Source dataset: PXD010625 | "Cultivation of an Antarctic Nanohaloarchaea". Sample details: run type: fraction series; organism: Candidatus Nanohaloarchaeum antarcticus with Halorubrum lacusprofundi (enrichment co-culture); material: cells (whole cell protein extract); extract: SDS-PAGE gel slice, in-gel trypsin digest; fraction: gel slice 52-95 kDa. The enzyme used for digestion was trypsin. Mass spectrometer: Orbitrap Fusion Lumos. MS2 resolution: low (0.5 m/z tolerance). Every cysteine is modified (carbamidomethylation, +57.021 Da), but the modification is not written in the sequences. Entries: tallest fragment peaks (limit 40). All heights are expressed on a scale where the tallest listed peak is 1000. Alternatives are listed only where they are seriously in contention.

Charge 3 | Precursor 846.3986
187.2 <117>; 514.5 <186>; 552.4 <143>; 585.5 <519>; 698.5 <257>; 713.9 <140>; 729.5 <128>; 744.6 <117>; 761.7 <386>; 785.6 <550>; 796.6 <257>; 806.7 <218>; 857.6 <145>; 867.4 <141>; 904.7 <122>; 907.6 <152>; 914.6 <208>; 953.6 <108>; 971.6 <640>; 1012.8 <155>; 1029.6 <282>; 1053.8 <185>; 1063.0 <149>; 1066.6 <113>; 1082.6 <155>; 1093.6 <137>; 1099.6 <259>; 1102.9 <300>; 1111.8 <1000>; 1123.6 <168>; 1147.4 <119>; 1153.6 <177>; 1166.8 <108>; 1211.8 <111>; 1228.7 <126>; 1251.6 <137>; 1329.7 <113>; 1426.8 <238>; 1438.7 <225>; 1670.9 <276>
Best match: ADEPTTDHPFPTEQGESIALREP [confident]
Elemental formula: C109H165N29O41
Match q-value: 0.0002
Precursor neutral mass: 2536.174 Da
Stretches of unproven order: A1-D2, T5-D7, P9-F10, L20-R21
Peaks accounted for: y20++ at 1111.8, y9 at 971.6, y7 at 785.6, y5 at 585.5, y20-H2O++ at 1102.9, y15 at 1670.9, y10 at 1099.6, y6 at 698.5, y13 at 1426.8, b13 at 1438.7, y8 at 914.6, y4 at 514.5, y18++ or b19++ at 1012.8, y10-NH3 at 1082.6, y19++ at 1063.0, b8 at 867.4, y13++ at 713.9, b10-H2O at 1093.6, y11 at 1228.7, y16++ at 904.7, b21++ at 1147.4, b2 at 187.2, y12 at 1329.7, b22++ at 1211.8